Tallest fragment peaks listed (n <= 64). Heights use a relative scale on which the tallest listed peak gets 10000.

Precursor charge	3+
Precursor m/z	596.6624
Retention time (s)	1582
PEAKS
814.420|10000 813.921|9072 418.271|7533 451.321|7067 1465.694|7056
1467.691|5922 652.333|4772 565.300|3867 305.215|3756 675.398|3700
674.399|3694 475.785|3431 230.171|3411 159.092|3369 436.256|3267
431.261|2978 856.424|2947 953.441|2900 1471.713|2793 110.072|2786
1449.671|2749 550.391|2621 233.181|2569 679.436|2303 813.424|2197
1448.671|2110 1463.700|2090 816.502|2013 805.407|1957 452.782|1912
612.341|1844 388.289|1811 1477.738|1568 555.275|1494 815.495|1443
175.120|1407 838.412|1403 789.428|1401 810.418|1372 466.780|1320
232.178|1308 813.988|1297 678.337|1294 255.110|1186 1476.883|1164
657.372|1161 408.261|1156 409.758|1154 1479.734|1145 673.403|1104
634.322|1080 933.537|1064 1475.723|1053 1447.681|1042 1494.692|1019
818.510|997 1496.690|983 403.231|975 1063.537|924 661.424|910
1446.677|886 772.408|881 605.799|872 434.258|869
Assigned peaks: 451.321 -> y1 +K[TMTpro] | 550.391 -> y2 +V | 679.436 -> y3 +E | 418.271 -> y4(2+) +R | 475.785 -> y5(2+) +D | 612.341 -> y7(2+) +SW | 436.256 -> b1 +[TMTpro]-M | 565.300 -> b2 +E | 652.333 -> b3 +S | 838.412 -> b4 +W | 953.441 -> b5 +D | 555.275 -> b6(2+) +R | 661.424 -> y3-H2O | 818.510 -> y4-NH3 | 409.758 -> y4-NH3(2+) | 933.537 -> y5-NH3 | 466.780 -> y5-H2O(2+) | 634.322 -> b3-H2O | 408.261 -> a1 | 810.418 -> a4 | 159.092 -> imm. W | 305.215 -> tag ion
Rank 1: [TMTpro]-MESWDREVK[TMTpro] (0.99)
Modified residues: a TMTpro tag on the N-terminus and a TMTpro tag on K9 | Molecular formula: C66[13C]14H128N16[15N]4O23S | Monoisotopic mass: 1786.9533 Da | Mass error: +6.7 ppm | Matched intensity: 37% | Bond coverage: 8 of 8 | Source protein: NADH dehydrogenase [ubiquinone] 1 beta subcomplex subunit 9 (Ndufb9, Q9CQJ8) | Species: Mus musculus | Residues whose order the peaks leave open: none

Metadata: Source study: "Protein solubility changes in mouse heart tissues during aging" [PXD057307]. Sample: Mus musculus. The sample: material: heart tissue; fraction: 31. The protease here was trypsin. Spectra were recorded on Q Exactive HF using HCD fragmentation.